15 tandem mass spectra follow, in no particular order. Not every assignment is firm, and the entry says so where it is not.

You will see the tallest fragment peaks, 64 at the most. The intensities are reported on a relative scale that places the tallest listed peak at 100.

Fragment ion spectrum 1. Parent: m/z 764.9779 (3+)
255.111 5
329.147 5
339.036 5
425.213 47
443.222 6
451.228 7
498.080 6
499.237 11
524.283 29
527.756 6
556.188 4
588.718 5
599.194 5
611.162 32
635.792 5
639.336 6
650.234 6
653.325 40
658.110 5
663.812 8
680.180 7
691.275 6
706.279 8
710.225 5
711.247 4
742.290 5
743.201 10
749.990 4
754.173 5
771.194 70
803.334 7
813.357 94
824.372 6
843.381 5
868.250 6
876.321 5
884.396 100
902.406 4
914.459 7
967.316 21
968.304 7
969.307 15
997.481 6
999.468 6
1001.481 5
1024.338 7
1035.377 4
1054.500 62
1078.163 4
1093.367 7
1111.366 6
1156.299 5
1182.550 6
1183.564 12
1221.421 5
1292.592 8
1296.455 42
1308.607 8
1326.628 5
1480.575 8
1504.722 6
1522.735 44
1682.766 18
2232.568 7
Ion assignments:
425.213: y3
524.283: y4
653.325: y5
813.357: y6
884.396: y7
997.481: y8
499.237: y8 2+
1054.500: y9
527.756: y9 2+
1182.550: y10
1326.628: y12
663.812: y12 2+
1522.735: y14
1682.766: y15
498.080: b3
611.162: b4
771.194: b5
868.250: b6
967.316: b7
1024.338: b8
1111.366: b9
1296.455: b11
1480.575: b13
1308.607: y12-H2O
1504.722: y14-H2O
1093.367: b9-H2O
1221.421: b10-H2O
743.201: a5
Shortlist: {"C[Cysteinyl]DC[Carbamidomethyl]IC[Carbamidomethyl]PVGSQGLAC[Carbamidomethyl]EVSYR": "highly likely"}

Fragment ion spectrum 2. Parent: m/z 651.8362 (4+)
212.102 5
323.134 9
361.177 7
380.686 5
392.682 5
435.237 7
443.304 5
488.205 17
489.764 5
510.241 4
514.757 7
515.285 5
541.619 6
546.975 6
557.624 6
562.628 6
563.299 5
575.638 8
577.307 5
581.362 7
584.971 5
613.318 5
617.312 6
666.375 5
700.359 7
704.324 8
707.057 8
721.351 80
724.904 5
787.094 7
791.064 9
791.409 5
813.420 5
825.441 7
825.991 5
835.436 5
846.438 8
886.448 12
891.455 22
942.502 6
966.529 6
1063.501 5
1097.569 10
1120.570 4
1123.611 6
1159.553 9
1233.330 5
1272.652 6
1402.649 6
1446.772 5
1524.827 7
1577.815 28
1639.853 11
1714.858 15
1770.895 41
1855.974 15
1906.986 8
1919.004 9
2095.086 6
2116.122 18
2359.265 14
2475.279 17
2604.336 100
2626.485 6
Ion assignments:
721.351: y6
361.177: y6 2+
891.455: y8
514.757: y9 2+
1159.553: y10
1272.652: y11
2116.122: y18
617.312: b10 2+
1770.895: b15
942.502: b16 2+
2095.086: b18
791.064: b20 3+
704.324: y6-NH3
Shortlist: {"MN[Deamidated]NKPLFLHHVIMHGIPNFESK": "about even", "MNN[Deamidated]KPLFLHHVIMHGIPNFESK": "less likely"}

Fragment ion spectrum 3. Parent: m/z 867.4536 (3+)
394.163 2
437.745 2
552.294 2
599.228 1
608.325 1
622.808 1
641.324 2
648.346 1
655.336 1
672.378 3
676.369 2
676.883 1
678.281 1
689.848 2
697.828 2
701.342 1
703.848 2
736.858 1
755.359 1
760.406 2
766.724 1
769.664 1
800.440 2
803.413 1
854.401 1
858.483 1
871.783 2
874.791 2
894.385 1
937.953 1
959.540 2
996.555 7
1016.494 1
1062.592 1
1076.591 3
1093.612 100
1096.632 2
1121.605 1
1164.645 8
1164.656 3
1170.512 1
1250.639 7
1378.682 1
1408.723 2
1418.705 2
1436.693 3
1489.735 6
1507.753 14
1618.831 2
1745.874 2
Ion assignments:
672.378: y6
800.440: y7
996.555: y9
1093.612: y10
1164.645: y11
1121.605: b10
1250.639: b11
1436.693: b12
1507.753: b13
1076.591: y10-NH3
552.294: b10-H2O 2+
1418.705: b12-H2O
1489.735: b13-H2O
394.163: internal TYE
Shortlist: {"KN[Deamidated]VSINTVTYEWAPPVQNQALAR": "about even", "KNVSIN[Deamidated]TVTYEWAPPVQNQALAR": "about even"}

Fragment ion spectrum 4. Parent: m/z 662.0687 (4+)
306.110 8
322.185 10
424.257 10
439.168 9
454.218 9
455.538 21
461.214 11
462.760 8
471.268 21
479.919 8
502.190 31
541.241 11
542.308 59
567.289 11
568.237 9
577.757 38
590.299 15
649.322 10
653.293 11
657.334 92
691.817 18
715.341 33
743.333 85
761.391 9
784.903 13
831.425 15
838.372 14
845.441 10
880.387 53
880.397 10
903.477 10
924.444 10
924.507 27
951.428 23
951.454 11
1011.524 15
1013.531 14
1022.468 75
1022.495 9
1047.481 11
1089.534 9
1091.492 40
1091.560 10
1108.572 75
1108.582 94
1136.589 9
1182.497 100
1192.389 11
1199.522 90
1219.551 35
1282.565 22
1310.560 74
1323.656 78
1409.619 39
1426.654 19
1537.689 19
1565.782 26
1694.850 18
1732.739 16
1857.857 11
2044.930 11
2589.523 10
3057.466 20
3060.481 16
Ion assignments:
471.268: y4
542.308: y5
657.334: y6
924.507: y9
1011.524: y10
1108.572: y11
1694.850: y16
502.190: b4
743.333: b7
880.387: b8
951.428: b9
1022.468: b10
1182.497: b11
1310.560: b12
1409.619: b13
1537.689: b14
1091.560: y11-NH3
1857.857: b18-H2O
715.341: a7
1282.565: a12
322.185: internal ALH
Shortlist: {"RDDDGALHAAC[Carbamidomethyl]QVQPSAT[Dehydrated]LDAAQPR": "more likely than not", "RDDDGALHAAC[Carbamidomethyl]QVQPS[Dehydrated]ATLDAAQPR": "less likely"}

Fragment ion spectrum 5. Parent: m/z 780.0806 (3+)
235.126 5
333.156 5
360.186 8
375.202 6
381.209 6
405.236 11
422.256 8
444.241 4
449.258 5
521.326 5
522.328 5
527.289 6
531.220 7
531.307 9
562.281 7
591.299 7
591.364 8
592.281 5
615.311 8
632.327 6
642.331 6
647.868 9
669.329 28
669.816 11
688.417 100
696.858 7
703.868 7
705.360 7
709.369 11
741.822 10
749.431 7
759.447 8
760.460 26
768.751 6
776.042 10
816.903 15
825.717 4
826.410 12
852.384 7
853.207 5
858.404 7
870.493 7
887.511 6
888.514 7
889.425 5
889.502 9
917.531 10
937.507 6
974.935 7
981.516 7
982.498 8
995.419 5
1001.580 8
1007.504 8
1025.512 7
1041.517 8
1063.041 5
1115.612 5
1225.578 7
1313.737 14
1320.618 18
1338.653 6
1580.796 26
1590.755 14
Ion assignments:
591.364: y5
688.417: y6
759.447: y7
887.511: y8
1115.612: y10
1313.737: y12
1025.512: b8
1338.653: b11
669.816: b11 2+
870.493: y8-NH3
360.186: b3-H2O
1007.504: b8-H2O
1320.618: b11-H2O
816.903: b14-H2O 2+
888.514: y8 M+1
Shortlist: {"ITYYHLSFPTN[Deamidated]IQAPAVVFR": "about even", "ITYYHLSFPTNIQ[Deamidated]APAVVFR": "less likely"}

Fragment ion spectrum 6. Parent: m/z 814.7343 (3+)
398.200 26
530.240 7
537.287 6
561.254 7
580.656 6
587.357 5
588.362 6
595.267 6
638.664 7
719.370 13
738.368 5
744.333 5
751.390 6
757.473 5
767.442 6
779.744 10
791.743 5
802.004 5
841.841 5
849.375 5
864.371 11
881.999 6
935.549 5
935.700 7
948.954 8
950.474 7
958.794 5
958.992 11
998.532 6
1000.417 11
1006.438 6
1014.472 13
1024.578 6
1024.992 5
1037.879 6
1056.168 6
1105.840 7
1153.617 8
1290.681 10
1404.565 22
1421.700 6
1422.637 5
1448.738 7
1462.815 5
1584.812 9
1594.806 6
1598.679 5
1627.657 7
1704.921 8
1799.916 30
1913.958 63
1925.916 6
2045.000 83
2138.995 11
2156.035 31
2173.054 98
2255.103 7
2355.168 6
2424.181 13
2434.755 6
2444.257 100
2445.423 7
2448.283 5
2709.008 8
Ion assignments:
767.442: y7
1024.578: y10
1153.617: y11
1290.681: y12
719.370: y13 2+
1584.812: y14
1799.916: y16
1913.958: y17
2045.000: y18
2173.054: y19
398.200: b4
744.333: b7
948.954: y17-NH3 2+
1014.472: y18-NH3 2+
2156.035: y19-NH3
2255.103: y20-NH3
Shortlist: {"[Delta:H(2)C(2)]-SGVQMNTNFFHESGLEAHVALK": "more likely than not"}

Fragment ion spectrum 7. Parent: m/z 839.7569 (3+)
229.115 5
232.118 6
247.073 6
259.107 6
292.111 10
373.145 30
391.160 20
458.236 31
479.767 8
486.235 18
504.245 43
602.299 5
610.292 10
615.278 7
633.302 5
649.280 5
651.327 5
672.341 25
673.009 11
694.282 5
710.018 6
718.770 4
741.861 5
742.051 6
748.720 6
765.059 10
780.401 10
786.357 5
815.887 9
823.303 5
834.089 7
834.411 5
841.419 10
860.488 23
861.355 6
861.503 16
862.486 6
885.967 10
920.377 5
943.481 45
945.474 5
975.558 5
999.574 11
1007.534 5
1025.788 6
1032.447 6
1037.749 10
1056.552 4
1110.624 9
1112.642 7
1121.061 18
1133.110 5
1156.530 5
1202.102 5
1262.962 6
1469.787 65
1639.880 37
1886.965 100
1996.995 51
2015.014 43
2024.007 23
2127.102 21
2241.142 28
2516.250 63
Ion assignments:
860.488: y7
1110.624: y9
1469.787: y12
1639.880: y14
885.967: y15 2+
943.481: y16 2+
2127.102: y18
2241.142: y19
1121.061: y19 2+
391.160: b3
504.245: b4
1996.995: y17-NH3
259.107: b2-H2O
373.145: b3-H2O
486.235: b4-H2O
615.278: b5-NH3
861.355: b7-NH3
834.089: precursor-NH3 3+
247.073: internal N[Deamidated]M
Shortlist: {"EFNLQN[Deamidated]MGLPDFHIPENLFLK": "highly likely"}

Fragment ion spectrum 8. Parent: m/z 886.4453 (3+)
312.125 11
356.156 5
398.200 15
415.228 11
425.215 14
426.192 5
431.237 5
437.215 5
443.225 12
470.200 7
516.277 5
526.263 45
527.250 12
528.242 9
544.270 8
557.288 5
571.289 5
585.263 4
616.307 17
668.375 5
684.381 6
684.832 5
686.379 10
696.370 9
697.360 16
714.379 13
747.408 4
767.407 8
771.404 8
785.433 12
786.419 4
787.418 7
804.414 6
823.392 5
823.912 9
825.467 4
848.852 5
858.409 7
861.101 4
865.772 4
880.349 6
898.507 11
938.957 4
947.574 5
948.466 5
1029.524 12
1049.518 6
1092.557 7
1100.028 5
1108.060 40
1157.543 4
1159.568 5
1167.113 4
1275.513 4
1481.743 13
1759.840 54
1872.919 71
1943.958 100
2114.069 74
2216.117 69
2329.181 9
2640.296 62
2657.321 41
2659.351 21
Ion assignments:
616.307: y6
1092.557: y10
684.832: y12 2+
1481.743: y13
1759.840: y15
1872.919: y16
1943.958: y17
2114.069: y19
1108.060: y20 2+
443.225: b5
544.270: b6
714.379: b8
898.507: b10
425.215: b5-H2O
526.263: b6-H2O
527.250: b6-NH3
696.370: b8-H2O
697.360: b8-NH3
767.407: b9-H2O
1159.568: b12-NH3
415.228: a5
516.277: a6
2657.321: precursor
Shortlist: {"GGNTLTGLALN[Deamidated]YIFENSFKPEAGSR": "more likely than not"}

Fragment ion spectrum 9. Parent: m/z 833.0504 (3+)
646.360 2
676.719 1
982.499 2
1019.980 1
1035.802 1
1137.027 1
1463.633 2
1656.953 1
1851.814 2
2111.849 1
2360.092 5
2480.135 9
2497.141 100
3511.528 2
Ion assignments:
646.360: y6
1019.980: y17 2+
1137.027: y19 2+
2360.092: y20
1463.633: b12
1851.814: b15
Shortlist: {"HSAYSYC[Carbamidomethyl]GR[Methyl]GFYPQYGALETR": "less likely"}

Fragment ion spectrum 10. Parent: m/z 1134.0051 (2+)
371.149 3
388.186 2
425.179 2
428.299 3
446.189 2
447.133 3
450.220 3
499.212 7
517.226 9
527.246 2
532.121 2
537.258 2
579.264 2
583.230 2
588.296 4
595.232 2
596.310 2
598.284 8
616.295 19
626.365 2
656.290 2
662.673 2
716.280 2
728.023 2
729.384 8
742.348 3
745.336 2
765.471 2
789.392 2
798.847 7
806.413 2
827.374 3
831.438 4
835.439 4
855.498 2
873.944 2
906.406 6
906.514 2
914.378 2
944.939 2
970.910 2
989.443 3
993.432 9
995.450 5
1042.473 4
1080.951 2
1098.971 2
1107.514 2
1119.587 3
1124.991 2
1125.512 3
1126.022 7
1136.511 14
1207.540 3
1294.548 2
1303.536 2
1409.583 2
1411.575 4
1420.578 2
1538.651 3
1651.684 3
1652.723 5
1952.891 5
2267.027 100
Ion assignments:
450.220: y4
579.264: y5
906.406: y8
993.432: y9
1207.540: y11
1294.548: y12
1409.583: y13
1538.651: y14
1952.891: y18
517.226: b6
616.295: b7
729.384: b8
499.212: b6-H2O
598.284: b7-H2O
1042.473: b11-H2O
588.296: a7
1124.991: precursor-H2O 2+
1125.512: precursor-NH3 2+
1126.022: precursor-NH3 2+ M+1
Shortlist: {"AAGDTTVIEN[Deamidated]SDVSPETESSEK": "almost certain"}

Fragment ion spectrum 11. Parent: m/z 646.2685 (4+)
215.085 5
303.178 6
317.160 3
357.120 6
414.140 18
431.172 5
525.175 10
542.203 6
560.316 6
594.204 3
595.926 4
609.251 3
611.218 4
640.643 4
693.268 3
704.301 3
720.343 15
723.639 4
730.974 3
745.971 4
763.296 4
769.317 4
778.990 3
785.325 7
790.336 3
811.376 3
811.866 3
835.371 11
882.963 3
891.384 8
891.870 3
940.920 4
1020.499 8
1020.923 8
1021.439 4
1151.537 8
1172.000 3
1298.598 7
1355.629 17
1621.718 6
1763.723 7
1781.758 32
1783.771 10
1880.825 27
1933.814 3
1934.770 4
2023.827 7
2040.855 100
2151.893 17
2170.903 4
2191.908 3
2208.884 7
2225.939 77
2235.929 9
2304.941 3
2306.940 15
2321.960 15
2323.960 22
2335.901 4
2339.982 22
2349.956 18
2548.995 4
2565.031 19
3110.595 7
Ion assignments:
303.178: y2
560.316: y4
720.343: y5
835.371: y6
1020.499: y8
1151.537: y9
1298.598: y10
1355.629: y11
1621.718: y13
811.376: y13 2+
1781.758: y14
891.384: y14 2+
1880.825: y15
940.920: y15 2+
2040.855: y16
1020.923: y16 2+
723.639: y17 3+
2225.939: y18
2339.982: y19
357.120: b3
414.140: b4
542.203: b5
1763.723: y14-H2O
2023.827: y16-NH3
2151.893: y17-NH3
2208.884: y18-NH3
2321.960: y19-H2O
525.175: b5-NH3
215.085: a2
Shortlist: {"C[Pyro-carbamidomethyl]VNGQC[Carbamidomethyl]VC[Carbamidomethyl]HEGFMGKDC[Carbamidomethyl]KEQR": "more likely than not"}

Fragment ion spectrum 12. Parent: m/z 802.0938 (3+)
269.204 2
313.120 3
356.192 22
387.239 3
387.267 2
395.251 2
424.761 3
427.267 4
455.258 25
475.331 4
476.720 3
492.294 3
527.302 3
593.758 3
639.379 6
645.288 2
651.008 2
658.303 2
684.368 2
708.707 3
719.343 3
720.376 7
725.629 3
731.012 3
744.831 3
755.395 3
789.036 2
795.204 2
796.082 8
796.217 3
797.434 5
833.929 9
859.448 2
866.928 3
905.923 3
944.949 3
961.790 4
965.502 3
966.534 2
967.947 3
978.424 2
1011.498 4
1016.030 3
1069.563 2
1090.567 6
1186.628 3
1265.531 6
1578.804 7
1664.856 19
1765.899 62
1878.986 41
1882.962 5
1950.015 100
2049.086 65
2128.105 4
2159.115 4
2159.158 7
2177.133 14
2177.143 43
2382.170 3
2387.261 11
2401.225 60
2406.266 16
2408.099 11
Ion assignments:
492.294: y4
1011.498: y9
1664.856: y15
1765.899: y16
1878.986: y17
1950.015: y18
2049.086: y19
2177.143: y20
356.192: b3
455.258: b4
639.379: b6
2159.115: b20
1578.804: y14-NH3
1016.030: y19-H2O 2+
427.267: a4
796.082: precursor-H2O 3+
Shortlist: {"NLQVALTS[Dehydrated]KQQSLETAMSFVAR": "less likely", "NLQVALTSKQQS[Dehydrated]LETAMSFVAR": "less likely", "NLQVALT[Dehydrated]SKQQSLETAMSFVAR": "less likely"}

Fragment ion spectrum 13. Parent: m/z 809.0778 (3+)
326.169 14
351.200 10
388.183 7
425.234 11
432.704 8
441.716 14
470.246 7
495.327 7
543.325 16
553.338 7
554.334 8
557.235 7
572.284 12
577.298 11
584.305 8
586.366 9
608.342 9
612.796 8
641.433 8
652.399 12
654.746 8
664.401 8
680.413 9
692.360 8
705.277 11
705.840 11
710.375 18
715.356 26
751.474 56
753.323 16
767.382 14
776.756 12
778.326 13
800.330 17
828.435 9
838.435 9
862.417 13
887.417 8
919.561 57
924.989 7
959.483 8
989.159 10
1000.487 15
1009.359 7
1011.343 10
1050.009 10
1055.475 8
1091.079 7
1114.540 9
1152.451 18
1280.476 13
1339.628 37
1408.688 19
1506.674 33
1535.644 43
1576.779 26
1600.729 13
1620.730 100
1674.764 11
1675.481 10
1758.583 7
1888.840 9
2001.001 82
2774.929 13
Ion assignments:
470.246: y3
715.356: y6
828.435: y7
1000.487: y9
1506.674: y13
1674.764: y15
887.417: y16 2+
1888.840: y17
1050.009: y19 2+
652.399: b6
751.474: b7
919.561: b9
612.796: y11-H2O 2+
1576.779: y15-H3PO4
838.435: y16-H3PO4 2+
2001.001: y19-H3PO4
543.325: b11-H3PO4 2+
1408.688: b13-NH3
1091.079: b21-H3PO4 2+
326.169: internal PLD
Shortlist: {"VVKPLDVPAPS[Phospho]LEGDLGSTHWK": "highly likely"}

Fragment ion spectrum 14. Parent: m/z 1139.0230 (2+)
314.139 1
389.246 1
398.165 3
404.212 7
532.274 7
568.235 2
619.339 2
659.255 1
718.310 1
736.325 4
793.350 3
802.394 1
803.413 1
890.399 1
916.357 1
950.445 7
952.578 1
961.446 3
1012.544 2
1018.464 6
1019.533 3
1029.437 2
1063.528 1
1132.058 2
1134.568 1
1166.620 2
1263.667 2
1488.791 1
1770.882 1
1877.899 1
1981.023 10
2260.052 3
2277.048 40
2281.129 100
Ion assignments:
389.246: y3
619.339: y5
950.445: y8
1063.528: y9
1134.568: y10
659.255: b6
916.357: b9
1029.437: b10
2277.048: precursor
Shortlist: {"GC[Carbamidomethyl]QQGQGAEINAISEN[Deamidated]TETLR": "highly likely"}

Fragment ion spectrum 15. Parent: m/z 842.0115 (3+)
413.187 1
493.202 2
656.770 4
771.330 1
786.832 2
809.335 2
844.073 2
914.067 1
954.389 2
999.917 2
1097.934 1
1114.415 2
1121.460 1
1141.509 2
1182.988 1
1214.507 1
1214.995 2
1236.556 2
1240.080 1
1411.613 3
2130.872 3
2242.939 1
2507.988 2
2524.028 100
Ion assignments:
1121.460: y20 2+
656.770: b13 2+
1411.613: b14
2524.028: precursor
Shortlist: {"PGQEDADRDGVGDVC[Carbamidomethyl]QDDFDADK": "about even"}

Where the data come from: Material from Homo sapiens was analysed. Tissue ground in liquid nitrogen, lysed in Triton X-100 buffer with protease inhibitors, acetone precipitated, trypsin digested, reduced and alkylated, desalted on Strata X SPE; Khib peptide enrichment for the modification analysis; timsTOF Pro LC-MS/MS. Digestion enzyme: trypsin. Tandem mass spectra were obtained on timsTOF Pro. The software merged each recognised isotope cluster into one peak at charge 1.